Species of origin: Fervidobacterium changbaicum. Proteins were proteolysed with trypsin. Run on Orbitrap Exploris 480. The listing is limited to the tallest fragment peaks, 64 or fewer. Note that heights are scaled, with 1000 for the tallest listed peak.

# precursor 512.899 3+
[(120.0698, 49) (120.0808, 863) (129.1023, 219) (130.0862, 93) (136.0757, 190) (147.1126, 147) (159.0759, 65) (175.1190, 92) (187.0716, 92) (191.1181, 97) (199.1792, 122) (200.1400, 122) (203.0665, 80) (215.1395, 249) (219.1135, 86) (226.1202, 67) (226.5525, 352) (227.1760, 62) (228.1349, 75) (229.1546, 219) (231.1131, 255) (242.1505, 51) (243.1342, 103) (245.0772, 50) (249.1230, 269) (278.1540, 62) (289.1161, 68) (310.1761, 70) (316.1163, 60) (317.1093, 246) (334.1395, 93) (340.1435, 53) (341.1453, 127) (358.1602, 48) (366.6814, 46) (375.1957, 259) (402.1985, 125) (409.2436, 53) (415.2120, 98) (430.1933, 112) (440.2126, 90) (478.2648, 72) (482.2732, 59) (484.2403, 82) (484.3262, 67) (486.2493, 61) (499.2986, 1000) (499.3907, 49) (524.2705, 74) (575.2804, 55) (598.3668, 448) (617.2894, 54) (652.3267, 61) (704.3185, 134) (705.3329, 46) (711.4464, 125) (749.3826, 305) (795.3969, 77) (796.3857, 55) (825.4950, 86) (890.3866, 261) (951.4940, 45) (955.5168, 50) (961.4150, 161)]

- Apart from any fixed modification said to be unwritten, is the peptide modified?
  No, nothing to report.

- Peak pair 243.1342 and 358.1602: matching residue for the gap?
  The spacing comes out at 115.0260. That corresponds to aspartate (D), residue mass 115.0269.

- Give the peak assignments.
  [(120.08, "imm F"), (129.10, "y1-H2O"), (130.09, "y1-NH3"), (147.11, "y1"), (215.14, "a2"), (243.13, "b2"), (278.15, "y2"), (316.12, "int(EDA)"), (334.14, "int(DAF)"), (340.14, "int(MAH)"), (358.16, "b3"), (415.21, "y3"), (486.25, "y4"), (617.29, "y5"), (704.32, "b7"), (890.39, "y8"), (961.42, "y9")]

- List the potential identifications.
  LEDAFAGESMAHMK
Chance of being right: 99%

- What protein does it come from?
  Rubrerythrin (CBS1_00155, A0ABX5QPG5), residues 9 to 22.

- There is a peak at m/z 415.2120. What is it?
  m/z 415.2120 = y3; the last 3 residues (HMK), charge 1+.

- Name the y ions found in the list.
  y1, y2, y3, y4, y5, y8 and y9.